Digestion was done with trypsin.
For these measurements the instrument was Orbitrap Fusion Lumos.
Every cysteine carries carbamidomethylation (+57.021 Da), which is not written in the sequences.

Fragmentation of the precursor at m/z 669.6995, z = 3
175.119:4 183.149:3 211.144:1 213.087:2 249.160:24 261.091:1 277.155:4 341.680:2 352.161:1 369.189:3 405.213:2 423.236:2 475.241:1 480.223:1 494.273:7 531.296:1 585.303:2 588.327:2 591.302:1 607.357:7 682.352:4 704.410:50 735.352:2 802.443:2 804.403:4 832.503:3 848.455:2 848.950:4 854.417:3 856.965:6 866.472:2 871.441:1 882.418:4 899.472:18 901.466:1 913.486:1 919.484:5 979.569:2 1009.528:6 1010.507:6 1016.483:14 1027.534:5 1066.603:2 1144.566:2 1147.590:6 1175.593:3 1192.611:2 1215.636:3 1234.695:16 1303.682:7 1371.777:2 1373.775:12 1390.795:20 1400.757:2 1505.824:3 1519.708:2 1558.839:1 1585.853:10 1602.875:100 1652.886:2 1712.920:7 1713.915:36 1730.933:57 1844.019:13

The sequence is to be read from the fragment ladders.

For precursor m/z 669.6995 and charge 3+: neutral mass 2006.077 Da.

With water plus a proton (19.018) as the starting point, the y ladder from the C-terminus reads:
y1 175.119: +156.101 = R
y3 423.236: +248.117 = a gap consistent with F + T
y4 494.273: +71.037 = A
y5 607.357: +113.084 = L/I
y6 704.410: +97.053 = P
y7 832.503: +128.093 = K
y8 979.569: +147.066 = F
y9 1066.603: +87.034 = S
y11 1234.695: +168.092 = a gap consistent with A + P
y12 1390.795: +156.100 = R
y13 1505.824: +115.029 = D
y14 1602.875: +97.051 = P
y15 1730.933: +128.058 = Q
y16 1844.019: +113.086 = L/I
Last y ion to MH+: 163.06 = Y

From the N-terminus, the b series, with one proton (1.007) as its origin:
b2 277.155: +276.148 = a gap consistent with L/I + Y
b3 405.213: +128.058 = Q
b ion 1175.593: +770.380 = a gap that this step does not resolve
b ion 1303.682: +128.089 = K

The steps fix YLQPDR<168.092>SFKPLA<248.117>R, where a mass stands for residues that they leave open. L is written for L/I.

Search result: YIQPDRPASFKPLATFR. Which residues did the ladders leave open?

168.092 Da is PA, whose residues add up to 168.090.
248.117 Da is TF, whose residues add up to 248.116.
Peptide mass: 2006.074 Da (calculated).

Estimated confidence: confident
Peak identities: y1 175.119, int. PL-CO 183.149, int. PL 211.144, int. PD 213.087, a2 249.160, b2 277.155, int. PDR 369.189, b3 405.213, y3 423.236, y4 494.273, int. PASFK 531.296, y5 607.357, y6 704.410, y7 832.503, y15-H2O²⁺ 856.965, y8 979.569, b9-H2O 1010.507, y9 1066.603, a10 1147.590, b10 1175.593, y11 1234.695, b11 1303.682, y12-NH3 1373.775, y12 1390.795, y13 1505.824, y14-NH3 1585.853, y14 1602.875, y15-H2O 1712.920, y15-NH3 1713.915, y15 1730.933, y16 1844.019